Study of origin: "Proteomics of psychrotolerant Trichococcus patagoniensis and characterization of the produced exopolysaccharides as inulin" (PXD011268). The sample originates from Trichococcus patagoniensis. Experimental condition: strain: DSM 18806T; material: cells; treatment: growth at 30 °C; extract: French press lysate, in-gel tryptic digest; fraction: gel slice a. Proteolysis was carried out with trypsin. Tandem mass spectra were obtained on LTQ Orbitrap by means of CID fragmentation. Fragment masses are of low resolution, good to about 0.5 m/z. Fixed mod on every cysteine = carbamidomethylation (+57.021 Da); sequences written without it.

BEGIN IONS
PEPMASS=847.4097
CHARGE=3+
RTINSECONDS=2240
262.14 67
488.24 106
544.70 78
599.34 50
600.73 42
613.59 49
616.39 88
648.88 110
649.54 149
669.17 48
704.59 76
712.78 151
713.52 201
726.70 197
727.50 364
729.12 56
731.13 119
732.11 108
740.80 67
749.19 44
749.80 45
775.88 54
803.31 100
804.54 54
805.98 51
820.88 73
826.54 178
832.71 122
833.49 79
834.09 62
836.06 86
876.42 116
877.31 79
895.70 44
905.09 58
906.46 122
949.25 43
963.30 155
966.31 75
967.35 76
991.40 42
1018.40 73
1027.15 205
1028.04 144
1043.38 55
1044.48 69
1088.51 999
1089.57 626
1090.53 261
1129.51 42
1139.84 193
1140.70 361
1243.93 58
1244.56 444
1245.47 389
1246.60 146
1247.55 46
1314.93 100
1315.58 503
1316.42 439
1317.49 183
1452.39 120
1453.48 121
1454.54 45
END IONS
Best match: YADRLLAYYDAHPDFIQPESR
ID confidence: confident, 99%
Precursor mass error: -2.3 ppm | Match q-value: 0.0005 | Species: Trichococcus patagoniensis | Neutral mass: 2539.207 Da | Order not fixed by the main ion series: Y1-D3, R4-L6, P18-E19, S20-R21
Fragment assignments: {"262.14": "y2", "488.24": "y4", "544.70": "y9(2+)", "599.34": "y5-NH3", "616.39": "y5", "648.88": "y11(2+)", "726.70": "b12(2+)", "731.13": "y18(3+)", "803.31": "b7", "832.71": "b14(2+)", "876.42": "y7", "877.31": "y7 iso1", "905.09": "y15(2+)", "906.46": "b15(2+)", "963.30": "b16(2+)", "966.31": "b8", "991.40": "y8", "1027.15": "b17(2+)", "1088.51": "y9", "1089.57": "y9 iso1", "1129.51": "b9", "1139.84": "b19(2+)", "1244.56": "b10", "1245.47": "b10 iso1", "1315.58": "b11", "1316.42": "b11 iso1"}